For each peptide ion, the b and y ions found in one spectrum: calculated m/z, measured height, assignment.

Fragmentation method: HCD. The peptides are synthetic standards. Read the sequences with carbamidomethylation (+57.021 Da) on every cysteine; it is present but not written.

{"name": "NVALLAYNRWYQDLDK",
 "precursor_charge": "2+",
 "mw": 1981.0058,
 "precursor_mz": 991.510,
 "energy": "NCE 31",
 "mass": [147.113,214.119,262.140,285.156,375.224,398.240,490.251,511.324,582.361,618.309,619.302,700.833,736.352,781.373,792.894,804.402,849.436,884.954,934.489,967.452,1015.568,1123.553,1201.648,1237.596,1364.711,1400.659,1471.696,1492.770,1584.781,1607.797,1697.865,1720.881,1768.902,1835.907],
 "int": [2500,7299,4099,9999,3100,5200,2400,1500,900,1400,100,200,400,1200,1000,100,1500,3401,500,900,1200,700,900,1200,1100,2199,3000,800,1500,1600,500,200,400,200],
 "assignment": ["y1","b2","y2","b3","y3","b4","y4","b5","b6","y5","y9²⁺","y10²⁺","y11²⁺","y6","y12²⁺","b13²⁺","y13²⁺","y14²⁺","y15²⁺","y7","b9","y8","b10","y9","b11","y10","y11","b12","y12","b13","y13","b14","y14","b15"]}

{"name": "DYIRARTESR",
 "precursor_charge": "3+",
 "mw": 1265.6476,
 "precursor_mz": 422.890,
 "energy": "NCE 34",
 "mass": [175.119,262.151,279.098,360.193,388.214,391.194,438.244,492.241,494.786,503.259,546.775],
 "int": [9999,8003,4001,8003,5000,3000,1000,5000,2001,4001,2001],
 "assignment": ["y1","y2","b2","y6²⁺","b6²⁺","y3","y7²⁺","y4","y8²⁺","b8²⁺","b9²⁺"]}

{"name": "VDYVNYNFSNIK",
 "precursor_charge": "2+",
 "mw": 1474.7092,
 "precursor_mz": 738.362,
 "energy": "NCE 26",
 "mass": [147.113,215.103,260.197,374.240,378.166,461.272,477.234,549.783,591.277,608.340,631.314,722.383,754.341,885.446,999.489,1015.452,1098.558,1261.621,1329.611,1376.648],
 "int": [900,1800,600,600,6098,1500,900,200,300,1200,700,3401,300,3200,9999,100,2700,1100,100,500],
 "assignment": ["y1","b2","y2","y3","b3","y4","b4","y9²⁺","b5","y5","y10²⁺","y6","b6","y7","y8","b8","y9","y10","b11","y11"]}

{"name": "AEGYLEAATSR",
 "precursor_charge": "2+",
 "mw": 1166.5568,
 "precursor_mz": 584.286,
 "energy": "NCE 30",
 "mass": [175.119,201.087,258.108,262.151,363.199,374.203,421.172,434.236,455.735,505.273,534.256,634.315,663.298,734.336,747.400,910.463,967.484,1096.527],
 "int": [400,5497,4599,400,1300,400,1500,2500,100,5800,400,9999,300,100,9901,1400,8500,100],
 "assignment": ["y1","b2","b3","y2","y3","y7²⁺","b4","y4","y8²⁺","y5","b5","y6","b6","b7","y7","y8","y9","y10"]}

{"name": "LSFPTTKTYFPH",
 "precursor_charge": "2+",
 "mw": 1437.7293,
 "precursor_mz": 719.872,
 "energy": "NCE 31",
 "mass": [156.077,201.123,253.130,348.192,400.198,497.753,546.280,563.261,664.309,792.404,893.452,994.499,1039.546,1091.552,1186.614],
 "int": [6201,600,9999,1899,1000,800,7299,600,1400,900,1200,1000,900,3501,1600],
 "assignment": ["y1","b2","y2","b3","y3","y8²⁺","y9²⁺","y4","y5","y6","y7","y8","b9","y9","b10"]}

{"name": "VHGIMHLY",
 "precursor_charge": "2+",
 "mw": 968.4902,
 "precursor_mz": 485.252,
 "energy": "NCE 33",
 "mass": [182.081,237.135,294.156,295.165,338.173,338.678,394.715,407.240,432.224,435.718,538.281,563.265,675.340,676.349,733.370],
 "int": [5000,9999,2099,4099,5297,1899,900,2199,3100,9198,6201,1100,4799,4099,4399],
 "assignment": ["y1","b2","b3","y2","b6²⁺","y5²⁺","b7²⁺","b4","y3","y7²⁺","b5","y4","b6","y5","y6"]}

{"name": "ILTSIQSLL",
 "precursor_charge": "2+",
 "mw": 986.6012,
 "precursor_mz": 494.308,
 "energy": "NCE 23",
 "mass": [132.102,227.175,245.186,332.218,460.277,528.339,656.398,743.430,856.514],
 "int": [9999,3474,3684,2527,2527,1999,2210,6948,2315],
 "assignment": ["y1","b2","y2","y3","y4","b5","b6","b7","b8"]}

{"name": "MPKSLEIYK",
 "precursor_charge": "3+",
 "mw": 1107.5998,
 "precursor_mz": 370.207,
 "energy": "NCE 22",
 "mass": [147.113,310.176,423.260,440.761,481.754,489.287,552.303,686.354,752.419,880.514],
 "int": [400,500,500,500,100,9999,300,200,1300,300],
 "assignment": ["y1","y2","y3","y7²⁺","b8²⁺","y8²⁺","y4","b6","y6","y7"]}

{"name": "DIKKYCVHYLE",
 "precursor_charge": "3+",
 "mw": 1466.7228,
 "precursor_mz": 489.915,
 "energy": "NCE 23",
 "mass": [148.060,229.118,261.145,424.208,522.768,556.266,561.267,604.300,620.313,660.842],
 "int": [4699,400,1800,300,4399,200,100,9999,2500,6801],
 "assignment": ["y1","b2","y2","y3","b8²⁺","y8²⁺","y4","b9²⁺","y9²⁺","b10²⁺"]}

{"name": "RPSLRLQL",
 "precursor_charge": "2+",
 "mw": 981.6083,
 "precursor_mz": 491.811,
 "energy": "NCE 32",
 "mass": [132.102,254.161,260.160,305.693,341.193,362.235,413.761,426.264,454.277,529.346,642.430,723.462,729.462,826.515],
 "int": [1100,500,500,1899,200,600,1600,2800,800,300,600,600,1600,9999],
 "assignment": ["y1","b2","y2","b5²⁺","b3","b6²⁺","y7²⁺","b7²⁺","b4","y4","y5","b6","y6","y7"]}

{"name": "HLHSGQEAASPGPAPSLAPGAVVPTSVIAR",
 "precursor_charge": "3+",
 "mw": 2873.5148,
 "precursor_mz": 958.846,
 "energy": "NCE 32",
 "mass": [175.119,246.156,251.150,372.224,388.209,430.704,466.223,509.739,545.341,558.265,583.848,586.776,619.367,635.302,660.321,670.821,719.347,743.441,762.863,767.951,789.364,819.405,842.509,854.924,860.401,903.450,929.033,931.438,931.961,941.578,1012.615,1018.470,1069.636,1166.689,1172.544,1237.726,1269.597,1340.634,1350.810,1437.842,1534.895,1708.840],
 "int": [600,100,600,200,200,200,200,300,100,200,700,500,100,400,500,1700,400,4199,500,200,700,700,1600,900,800,300,600,1700,100,900,400,2700,800,9999,800,1800,200,1500,200,200,1200,500],
 "assignment": ["y1","y2","b2","y7²⁺","b3","b8²⁺","b9²⁺","b10²⁺","y5","b11²⁺","y12²⁺","b12²⁺","y13²⁺","b13²⁺","b6","b14²⁺","b15²⁺","y7","b16²⁺","y16²⁺","b7","b17²⁺","y8","b18²⁺","b8","b19²⁺","y20²⁺","b9","b20²⁺","y9","y10","b10","y11","y12","b12","y13","b13","b14","y14","y15","y16","b18"]}

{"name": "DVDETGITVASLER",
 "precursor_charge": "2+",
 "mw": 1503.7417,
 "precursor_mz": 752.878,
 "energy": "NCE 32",
 "mass": [175.119,215.103,304.162,330.130,417.246,459.172,504.278,560.220,575.315,617.241,674.383,730.325,775.431,888.515,945.536,1046.584,1175.627,1290.654],
 "int": [1300,3100,500,2900,500,900,2099,500,4099,900,2800,300,9999,2099,7402,4499,1100,1800],
 "assignment": ["y1","b2","y2","b3","y3","b4","y4","b5","y5","b6","y6","b7","y7","y8","y9","y10","y11","y12"]}

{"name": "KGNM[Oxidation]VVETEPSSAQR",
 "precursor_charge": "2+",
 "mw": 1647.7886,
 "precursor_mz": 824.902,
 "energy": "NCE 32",
 "mass": [175.119,186.124,300.167,303.178,374.215,447.202,461.247,546.270,548.279,645.339,675.322,760.854,774.381,875.429,1004.472,1103.533,1202.601,1349.637,1474.684,1520.701],
 "int": [1200,300,700,300,300,300,400,1300,400,9999,100,200,3200,5497,9901,9999,3200,400,300,800],
 "assignment": ["y1","b2","b3","y2","y3","b4","y4","b5","y5","b6","y12²⁺","y14²⁺","b7","b8","b9","y10","y11","y12","b14","y14"]}

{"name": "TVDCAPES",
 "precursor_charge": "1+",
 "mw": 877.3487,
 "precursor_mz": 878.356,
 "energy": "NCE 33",
 "mass": [201.123,316.150,332.145,403.182,476.181,547.218],
 "int": [1700,2099,9999,1700,1200,1400],
 "assignment": ["b2","b3","y3","y4","b4","b5"]}